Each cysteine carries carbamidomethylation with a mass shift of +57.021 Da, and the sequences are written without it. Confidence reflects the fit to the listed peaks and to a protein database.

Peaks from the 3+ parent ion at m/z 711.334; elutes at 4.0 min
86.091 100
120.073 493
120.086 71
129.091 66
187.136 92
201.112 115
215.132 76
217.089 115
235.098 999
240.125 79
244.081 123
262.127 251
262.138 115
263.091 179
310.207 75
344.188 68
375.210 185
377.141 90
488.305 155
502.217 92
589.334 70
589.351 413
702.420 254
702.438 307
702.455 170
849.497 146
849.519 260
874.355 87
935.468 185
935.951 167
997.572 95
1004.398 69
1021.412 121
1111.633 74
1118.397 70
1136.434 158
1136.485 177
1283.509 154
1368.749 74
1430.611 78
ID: DFNEEEKEDFFITLIDK [very high, 99%]
Elemental formula: C97H142N20O34
Calculated monoisotopic mass: 2130.9997 Da
Share of listed intensity explained: 37%
Cleavages seen: 10 of 16
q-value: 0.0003
Observed mass: 2130.980 Da
Order taken from the database: D1-F2, K7-E8, D16-K17
Peak labels:
- 262.138: y2
- 488.305: y4
- 589.351: y5
- 702.438: y6
- 849.519: y7
- 1368.749: y11
- 935.468: y15++
- 377.141: b3
- 1021.412: b8
- 1136.434: b9
- 1283.509: b10
- 935.951: b15++
- 874.355: b7-H2O
- 1004.398: b8-NH3
- 502.217: int. EKED

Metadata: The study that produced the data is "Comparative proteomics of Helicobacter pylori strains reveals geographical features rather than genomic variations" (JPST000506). The sample: organism: Helicobacter pylori. The peptides result from digestion with trypsin.